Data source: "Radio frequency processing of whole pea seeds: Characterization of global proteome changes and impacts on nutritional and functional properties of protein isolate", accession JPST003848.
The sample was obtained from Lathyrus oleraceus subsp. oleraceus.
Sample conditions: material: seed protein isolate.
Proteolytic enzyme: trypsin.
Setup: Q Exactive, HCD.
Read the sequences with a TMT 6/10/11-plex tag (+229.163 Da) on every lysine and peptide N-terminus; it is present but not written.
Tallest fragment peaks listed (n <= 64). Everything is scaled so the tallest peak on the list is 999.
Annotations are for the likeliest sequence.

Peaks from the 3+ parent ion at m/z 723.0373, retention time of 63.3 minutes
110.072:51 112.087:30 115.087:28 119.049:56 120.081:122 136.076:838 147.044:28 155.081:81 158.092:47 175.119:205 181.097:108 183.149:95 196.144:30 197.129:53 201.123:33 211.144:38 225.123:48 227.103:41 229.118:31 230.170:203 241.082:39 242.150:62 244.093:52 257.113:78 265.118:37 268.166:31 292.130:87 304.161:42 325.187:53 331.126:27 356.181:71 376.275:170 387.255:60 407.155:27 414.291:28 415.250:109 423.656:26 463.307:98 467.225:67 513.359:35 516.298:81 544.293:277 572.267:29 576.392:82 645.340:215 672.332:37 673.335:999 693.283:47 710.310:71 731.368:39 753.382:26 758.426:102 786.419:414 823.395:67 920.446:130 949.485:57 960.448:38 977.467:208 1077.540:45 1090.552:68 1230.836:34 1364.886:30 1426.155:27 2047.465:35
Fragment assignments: 175.119 -> y1 +R; 304.161 -> y2 +E; 467.225 -> y3 +Y; 710.310 -> y5 +NE; 823.395 -> y6 +L; 920.446 -> y7 +P; 977.467 -> y8 +G; 1090.552 -> y9 +L; 415.250 -> b3 +GGA; 544.293 -> b4 +E; 673.335 -> b5 +E; 786.419 -> b6 +I; 949.485 -> b7 +Y; 1077.540 -> b8 +Q; 158.092 -> y1-NH3; 693.283 -> y5-NH3; 960.448 -> y8-NH3; 387.255 -> a3; 516.298 -> a4; 645.340 -> a5; 758.426 -> a6; 155.081 -> internal GP; 183.149 -> internal PL-CO; 211.144 -> internal PL; 242.150 -> internal QL; 244.093 -> internal NE; 268.166 -> internal LGP; 292.130 -> internal YQ; 325.187 -> internal PLN; 407.155 -> internal NEY; 112.087 -> immonium R-NH3; 136.076 -> immonium Y; 230.170 -> tag ion
Best hit: GGAEEIYQLGPLNEYER
Probability: 99%
Modifications: only the fixed ones | Calculated mass: 2166.0796 Da | Error: +4.8 ppm | Intensity explained: 76% | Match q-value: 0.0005 | Precursor neutral mass: 2166.090 Da | Residues the ladder does not order: G1-A3, N13-E14